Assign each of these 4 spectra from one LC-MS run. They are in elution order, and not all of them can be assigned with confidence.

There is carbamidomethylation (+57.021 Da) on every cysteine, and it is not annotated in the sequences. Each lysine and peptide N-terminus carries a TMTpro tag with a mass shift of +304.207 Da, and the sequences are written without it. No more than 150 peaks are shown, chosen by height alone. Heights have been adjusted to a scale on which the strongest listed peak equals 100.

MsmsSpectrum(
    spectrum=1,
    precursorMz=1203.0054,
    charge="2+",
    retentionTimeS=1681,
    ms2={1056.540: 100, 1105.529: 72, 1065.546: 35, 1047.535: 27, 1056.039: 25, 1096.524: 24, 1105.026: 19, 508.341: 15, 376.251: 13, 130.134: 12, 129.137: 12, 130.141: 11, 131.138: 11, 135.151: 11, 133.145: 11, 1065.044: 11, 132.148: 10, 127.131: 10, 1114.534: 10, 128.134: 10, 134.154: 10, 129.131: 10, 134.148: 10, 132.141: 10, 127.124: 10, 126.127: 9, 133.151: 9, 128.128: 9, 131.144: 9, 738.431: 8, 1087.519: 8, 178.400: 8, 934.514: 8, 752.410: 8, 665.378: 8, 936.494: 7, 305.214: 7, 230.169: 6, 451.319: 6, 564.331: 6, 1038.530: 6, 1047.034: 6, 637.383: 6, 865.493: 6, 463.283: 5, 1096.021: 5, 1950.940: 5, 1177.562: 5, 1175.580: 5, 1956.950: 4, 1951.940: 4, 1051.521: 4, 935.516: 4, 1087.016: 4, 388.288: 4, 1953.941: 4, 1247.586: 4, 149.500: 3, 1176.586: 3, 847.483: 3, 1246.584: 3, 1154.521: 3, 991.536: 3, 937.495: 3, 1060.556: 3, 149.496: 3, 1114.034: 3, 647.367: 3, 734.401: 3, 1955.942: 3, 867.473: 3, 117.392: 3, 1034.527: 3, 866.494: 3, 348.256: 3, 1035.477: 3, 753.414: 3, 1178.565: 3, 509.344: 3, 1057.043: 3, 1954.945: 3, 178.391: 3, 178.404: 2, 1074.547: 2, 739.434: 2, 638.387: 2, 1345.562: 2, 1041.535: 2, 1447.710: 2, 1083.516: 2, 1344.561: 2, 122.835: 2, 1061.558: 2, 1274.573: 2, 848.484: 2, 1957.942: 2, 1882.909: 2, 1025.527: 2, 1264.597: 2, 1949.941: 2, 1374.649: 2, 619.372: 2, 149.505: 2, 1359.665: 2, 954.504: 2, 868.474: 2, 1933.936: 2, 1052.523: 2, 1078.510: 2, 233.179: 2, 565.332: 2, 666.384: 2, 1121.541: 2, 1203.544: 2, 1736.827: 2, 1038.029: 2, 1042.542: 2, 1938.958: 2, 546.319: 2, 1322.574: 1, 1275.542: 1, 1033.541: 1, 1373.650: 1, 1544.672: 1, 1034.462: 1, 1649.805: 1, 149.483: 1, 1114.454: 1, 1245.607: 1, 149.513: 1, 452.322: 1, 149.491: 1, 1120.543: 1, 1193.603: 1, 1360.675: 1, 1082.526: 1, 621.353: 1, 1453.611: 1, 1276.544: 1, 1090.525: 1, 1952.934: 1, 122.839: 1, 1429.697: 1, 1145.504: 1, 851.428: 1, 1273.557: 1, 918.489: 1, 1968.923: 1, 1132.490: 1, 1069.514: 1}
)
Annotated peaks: nothing assigned
What it could be: no peptide assigned

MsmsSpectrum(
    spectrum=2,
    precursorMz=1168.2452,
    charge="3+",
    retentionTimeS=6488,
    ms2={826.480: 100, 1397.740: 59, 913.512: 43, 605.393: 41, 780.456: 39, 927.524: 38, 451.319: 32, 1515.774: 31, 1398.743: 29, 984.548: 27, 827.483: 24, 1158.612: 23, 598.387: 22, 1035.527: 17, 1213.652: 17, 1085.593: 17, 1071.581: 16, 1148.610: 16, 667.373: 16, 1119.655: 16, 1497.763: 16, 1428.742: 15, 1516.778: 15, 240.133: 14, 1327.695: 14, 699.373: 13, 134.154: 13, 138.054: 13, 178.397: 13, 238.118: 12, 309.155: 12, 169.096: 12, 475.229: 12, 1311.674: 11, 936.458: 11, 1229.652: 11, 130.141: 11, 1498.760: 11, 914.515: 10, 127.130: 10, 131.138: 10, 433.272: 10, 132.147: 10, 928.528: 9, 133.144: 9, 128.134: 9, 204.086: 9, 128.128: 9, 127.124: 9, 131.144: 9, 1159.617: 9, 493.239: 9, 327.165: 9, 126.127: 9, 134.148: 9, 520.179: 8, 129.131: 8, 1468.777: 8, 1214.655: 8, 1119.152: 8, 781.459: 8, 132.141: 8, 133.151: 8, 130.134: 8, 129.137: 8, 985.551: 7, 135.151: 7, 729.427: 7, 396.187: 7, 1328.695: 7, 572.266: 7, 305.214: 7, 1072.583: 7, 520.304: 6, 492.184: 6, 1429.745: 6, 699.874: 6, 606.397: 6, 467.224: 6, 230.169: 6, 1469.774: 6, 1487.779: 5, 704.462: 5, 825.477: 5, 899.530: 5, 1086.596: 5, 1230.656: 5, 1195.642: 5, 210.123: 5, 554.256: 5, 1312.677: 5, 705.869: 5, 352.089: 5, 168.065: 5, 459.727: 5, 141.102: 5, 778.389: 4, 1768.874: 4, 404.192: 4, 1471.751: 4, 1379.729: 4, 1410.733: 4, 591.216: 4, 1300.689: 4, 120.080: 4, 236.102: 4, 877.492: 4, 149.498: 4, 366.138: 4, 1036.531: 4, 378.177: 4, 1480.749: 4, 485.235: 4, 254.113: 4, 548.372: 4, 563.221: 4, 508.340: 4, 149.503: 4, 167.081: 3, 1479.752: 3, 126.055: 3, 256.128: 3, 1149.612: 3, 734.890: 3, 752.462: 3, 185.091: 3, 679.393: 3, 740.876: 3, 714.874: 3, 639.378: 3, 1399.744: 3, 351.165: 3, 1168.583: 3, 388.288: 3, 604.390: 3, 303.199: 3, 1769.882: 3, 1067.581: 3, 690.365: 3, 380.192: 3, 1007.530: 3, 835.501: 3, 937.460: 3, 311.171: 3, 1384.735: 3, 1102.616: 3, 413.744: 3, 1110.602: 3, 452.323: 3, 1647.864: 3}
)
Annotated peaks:
120.080 → imm F
126.127 → reporter ion
127.124 → reporter ion
127.130 → reporter ion
128.128 → reporter ion
128.134 → reporter ion
129.131 → reporter ion
129.137 → reporter ion
130.134 → reporter ion
130.141 → reporter ion
131.138 → reporter ion
131.144 → reporter ion
132.141 → reporter ion
132.147 → reporter ion
133.144 → reporter ion
133.151 → reporter ion
134.148 → reporter ion
134.154 → reporter ion
135.151 → reporter ion
141.102 → int. PA-28
167.081 → int. SP-18
169.096 → int. PA
185.091 → int. SP
238.118 → int. ASP-18
240.133 → int. PAA
256.128 → int. ASP
305.214 → cleaved tag
311.171 → int. AAPA
327.165 → int. PAAS
352.089 → int. PSS(ph)
413.744 → y4^2+
433.272 → b1
451.319 → y1
452.323 → y1 isotope
485.235 → int. PAASSA
520.179 → int. PSS(ph)PA
520.304 → b2
591.216 → int. PSS(ph)PAA
598.387 → y2
639.378 → a3
667.373 → b3
690.365 → y11-18^2+
699.373 → y11^2+
699.874 → y11^2+ isotope
729.427 → y3
734.890 → y12^2+
752.462 → a4
780.456 → b4
781.459 → b4 isotope
826.480 → y4
827.483 → y4 isotope
899.530 → a5
913.512 → y5
914.515 → y5 isotope
927.524 → b5
928.528 → b5 isotope
984.548 → b6
985.551 → b6 isotope
1067.581 → b7-18
1071.581 → y7
1072.583 → y7 isotope
1085.593 → b7
1086.596 → b7 isotope
1158.612 → y8
1159.617 → y8 isotope
1195.642 → b8-18
1213.652 → b8
1214.655 → b8 isotope
1229.652 → y9
1230.656 → y9 isotope
1300.689 → y10
1327.695 → b9
1328.695 → b9 isotope
1379.729 → y11-18
1397.740 → y11
1398.743 → y11 isotope
1399.744 → y11 2nd isotope
1410.733 → b10-18
1428.742 → b10
1429.745 → b10 isotope
1468.777 → y12
1469.774 → y12 isotope
1487.779 → a11
1497.763 → b11-18
1498.760 → b11-18 isotope
1515.774 → b11
1516.778 → b11 isotope
1768.874 → b14-98
1769.882 → b14-98 isotope
What it could be: {"QSFLFGTQNTSPSS(ph)PAAPAASSASPMFK": "80%", "QSFLFGTQNTSPS(ph)SPAAPAASSASPMFK": "15%"}

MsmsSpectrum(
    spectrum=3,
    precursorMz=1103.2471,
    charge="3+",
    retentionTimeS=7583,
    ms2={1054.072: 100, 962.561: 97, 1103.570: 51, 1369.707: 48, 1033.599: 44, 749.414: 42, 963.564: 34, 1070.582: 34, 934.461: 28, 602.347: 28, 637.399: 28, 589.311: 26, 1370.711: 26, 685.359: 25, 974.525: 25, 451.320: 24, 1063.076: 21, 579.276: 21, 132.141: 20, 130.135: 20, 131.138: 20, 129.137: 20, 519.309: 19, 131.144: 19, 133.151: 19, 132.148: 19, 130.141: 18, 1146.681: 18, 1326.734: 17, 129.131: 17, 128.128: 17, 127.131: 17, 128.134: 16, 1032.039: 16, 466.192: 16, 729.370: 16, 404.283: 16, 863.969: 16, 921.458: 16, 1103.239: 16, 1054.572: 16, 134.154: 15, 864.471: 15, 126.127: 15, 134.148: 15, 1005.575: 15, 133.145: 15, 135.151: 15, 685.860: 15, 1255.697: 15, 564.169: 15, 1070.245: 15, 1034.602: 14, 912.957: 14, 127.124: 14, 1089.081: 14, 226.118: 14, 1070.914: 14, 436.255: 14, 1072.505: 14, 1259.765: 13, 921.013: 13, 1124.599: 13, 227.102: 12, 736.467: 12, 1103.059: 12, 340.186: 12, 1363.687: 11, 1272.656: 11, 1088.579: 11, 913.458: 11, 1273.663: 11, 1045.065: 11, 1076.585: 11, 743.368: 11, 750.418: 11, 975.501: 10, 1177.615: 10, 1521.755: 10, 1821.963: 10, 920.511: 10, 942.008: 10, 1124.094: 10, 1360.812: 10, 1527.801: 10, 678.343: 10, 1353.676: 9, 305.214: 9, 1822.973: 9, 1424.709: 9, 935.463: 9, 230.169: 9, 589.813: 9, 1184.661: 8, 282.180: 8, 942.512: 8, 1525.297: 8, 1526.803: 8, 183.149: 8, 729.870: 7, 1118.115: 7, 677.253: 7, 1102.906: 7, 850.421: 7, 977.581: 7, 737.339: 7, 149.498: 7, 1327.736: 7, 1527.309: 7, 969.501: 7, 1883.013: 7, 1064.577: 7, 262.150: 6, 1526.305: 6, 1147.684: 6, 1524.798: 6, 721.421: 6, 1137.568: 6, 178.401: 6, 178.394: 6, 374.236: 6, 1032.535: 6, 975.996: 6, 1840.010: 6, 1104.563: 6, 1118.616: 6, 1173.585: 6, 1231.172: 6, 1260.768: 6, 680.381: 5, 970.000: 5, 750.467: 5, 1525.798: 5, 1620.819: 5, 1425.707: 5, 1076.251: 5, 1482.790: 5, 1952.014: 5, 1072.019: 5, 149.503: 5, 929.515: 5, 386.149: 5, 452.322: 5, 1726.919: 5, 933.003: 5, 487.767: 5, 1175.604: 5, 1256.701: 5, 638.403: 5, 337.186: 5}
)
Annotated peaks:
126.127 → reporter ion
127.124 → reporter ion
127.131 → reporter ion
128.128 → reporter ion
128.134 → reporter ion
129.131 → reporter ion
129.137 → reporter ion
130.135 → reporter ion
130.141 → reporter ion
131.138 → reporter ion
131.144 → reporter ion
132.141 → reporter ion
132.148 → reporter ion
133.145 → reporter ion
133.151 → reporter ion
134.148 → reporter ion
134.154 → reporter ion
135.151 → reporter ion
262.150 → y2
305.214 → cleaved tag
337.186 → int. PPAA
340.186 → int. PIE
436.255 → int. PPAAV
589.311 → b7-98^2+
589.813 → b7-98^2+ isotope
685.359 → y13^2+
685.860 → y13^2+ isotope
743.368 → b9^2+
863.969 → b12-98^2+
864.471 → b12-98^2+ isotope
912.957 → b12^2+
913.458 → b12^2+ isotope
920.511 → b13-98^2+
921.013 → b13-98^2+ isotope
934.461 → y8
935.463 → y8 isotope
969.501 → b13^2+
970.000 → b13^2+ isotope
1070.245 → prec-98^3+
1070.582 → prec-98^3+ isotope
1070.914 → prec-98^3+ 2nd isotope
1102.906 → prec^3+
1103.239 → prec^3+ isotope
1103.570 → prec^3+ 2nd isotope
1175.604 → y11
1177.615 → b7-98
1272.656 → y12
1273.663 → y12 isotope
1363.687 → y24-18^2+
1369.707 → y13
1370.711 → y13 isotope
1482.790 → y14
1726.919 → b12-98
1821.963 → y17
1822.973 → y17 isotope
1840.010 → b13-98
What it could be: {"EEIFRES(ph)PIPIEIPPAAVPSYVPESR with an M+1 precursor": "90%"}
Bonds covered: 7 of 25 | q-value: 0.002

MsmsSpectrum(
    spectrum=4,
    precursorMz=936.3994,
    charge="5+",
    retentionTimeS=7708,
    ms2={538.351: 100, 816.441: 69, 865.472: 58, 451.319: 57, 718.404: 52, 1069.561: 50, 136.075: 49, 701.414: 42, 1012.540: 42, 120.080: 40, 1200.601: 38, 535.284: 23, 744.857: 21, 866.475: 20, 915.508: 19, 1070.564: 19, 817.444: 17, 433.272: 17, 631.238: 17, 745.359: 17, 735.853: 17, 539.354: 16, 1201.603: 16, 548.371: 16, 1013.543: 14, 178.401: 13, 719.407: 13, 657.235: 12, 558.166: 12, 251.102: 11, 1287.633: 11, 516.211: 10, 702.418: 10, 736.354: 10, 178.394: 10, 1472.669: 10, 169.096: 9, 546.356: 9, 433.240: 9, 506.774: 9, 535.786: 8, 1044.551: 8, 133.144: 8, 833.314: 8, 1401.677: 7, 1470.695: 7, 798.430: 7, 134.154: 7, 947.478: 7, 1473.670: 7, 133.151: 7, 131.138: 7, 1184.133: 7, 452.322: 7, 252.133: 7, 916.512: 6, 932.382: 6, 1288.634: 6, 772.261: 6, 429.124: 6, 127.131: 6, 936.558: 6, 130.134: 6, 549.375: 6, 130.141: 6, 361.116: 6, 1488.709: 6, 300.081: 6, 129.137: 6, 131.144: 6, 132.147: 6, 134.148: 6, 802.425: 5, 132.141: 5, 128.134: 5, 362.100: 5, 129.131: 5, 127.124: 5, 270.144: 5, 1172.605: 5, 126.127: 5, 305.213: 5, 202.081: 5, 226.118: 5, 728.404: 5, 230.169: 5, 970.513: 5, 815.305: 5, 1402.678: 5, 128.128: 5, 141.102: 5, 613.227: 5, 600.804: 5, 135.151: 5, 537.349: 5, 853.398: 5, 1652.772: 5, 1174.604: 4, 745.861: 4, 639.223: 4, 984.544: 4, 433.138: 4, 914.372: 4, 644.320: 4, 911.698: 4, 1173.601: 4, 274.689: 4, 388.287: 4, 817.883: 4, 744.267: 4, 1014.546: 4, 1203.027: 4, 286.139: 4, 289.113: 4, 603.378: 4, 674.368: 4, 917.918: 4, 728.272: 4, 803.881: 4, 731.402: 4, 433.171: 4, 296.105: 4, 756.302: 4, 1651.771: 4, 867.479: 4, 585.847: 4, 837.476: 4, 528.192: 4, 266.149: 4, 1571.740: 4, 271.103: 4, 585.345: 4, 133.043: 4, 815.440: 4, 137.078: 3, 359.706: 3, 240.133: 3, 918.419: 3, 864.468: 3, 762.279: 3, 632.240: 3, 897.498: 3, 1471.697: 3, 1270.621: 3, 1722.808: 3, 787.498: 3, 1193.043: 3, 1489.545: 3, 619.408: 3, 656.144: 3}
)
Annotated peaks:
120.080 → imm F
126.127 → reporter ion
127.124 → reporter ion
127.131 → reporter ion
128.128 → reporter ion
128.134 → reporter ion
129.131 → reporter ion
129.137 → reporter ion
130.134 → reporter ion
130.141 → reporter ion
131.138 → reporter ion
131.144 → reporter ion
132.141 → reporter ion
132.147 → reporter ion
133.043 → imm C(cam)
133.144 → reporter ion
133.151 → reporter ion
134.148 → reporter ion
134.154 → reporter ion
135.151 → reporter ion
136.075 → imm Y
137.078 → imm Y isotope
141.102 → int. PA-28
169.096 → int. PA
202.081 → int. SN
251.102 → int. SY
252.133 → int. PAT-18
270.144 → int. PAT
271.103 → int. SNS-18
286.139 → int. LGD
289.113 → int. SNS
305.213 → cleaved tag
361.116 → int. AEC
362.100 → int. MDD
433.138 → int. DDMA
433.272 → b1
451.319 → y1
452.322 → y1 isotope
516.211 → int. PATMD
538.351 → y2
539.354 → y2 isotope
546.356 → b2
603.378 → b3
631.238 → int. PATMDD
632.240 → int. PATMDD isotope
701.414 → y3
702.418 → y3 isotope
718.404 → b4
719.407 → b4 isotope
798.430 → y4-18
816.441 → y4
817.444 → y4 isotope
837.476 → a5
865.472 → b5
866.475 → b5 isotope
867.479 → b5 2nd isotope
897.498 → y5-18
915.508 → y5
916.512 → y5 isotope
984.544 → a6
1012.540 → b6
1013.543 → b6 isotope
1014.546 → b6 2nd isotope
1044.551 → y6
1069.561 → b7
1070.564 → b7 isotope
1172.605 → a8
1173.601 → a8 isotope
1174.604 → a8 2nd isotope
1200.601 → b8
1201.603 → b8 isotope
1287.633 → b9
1288.634 → b9 isotope
1401.677 → b10
1402.678 → b10 isotope
1470.695 → b11-18
1471.697 → b11-18 isotope
1472.669 → y10-98
1473.670 → y10-98 isotope
1488.709 → b11
1571.740 → y11-98
1651.771 → b12
1652.772 → b12 isotope
1722.808 → b13
What it could be: {"QLGDFFGMSNSYAECYPATMDDMAVDS(ph)DEEVDYSK with an M+2 precursor": "95%"}
Bonds covered: 19 of 34

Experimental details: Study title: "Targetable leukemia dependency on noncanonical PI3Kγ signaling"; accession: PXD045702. Source species: Homo sapiens. The study examines the dependency of acute leukemia cells on noncanonical PI3Kγ signaling, including PAK1 as a substrate, and the effects of the PI3Kγ inhibitor eganelisib. These runs are two injections of one TMTpro-18plex multiplexed phosphopeptide-enriched sample, so the conditions are mixed within each run. Recorded for this sample: extract: phosphopeptide enrichment (Fe-NTA). For digestion, trypsin was used. Fragmentation: HCD; instrument: Orbitrap Fusion Lumos.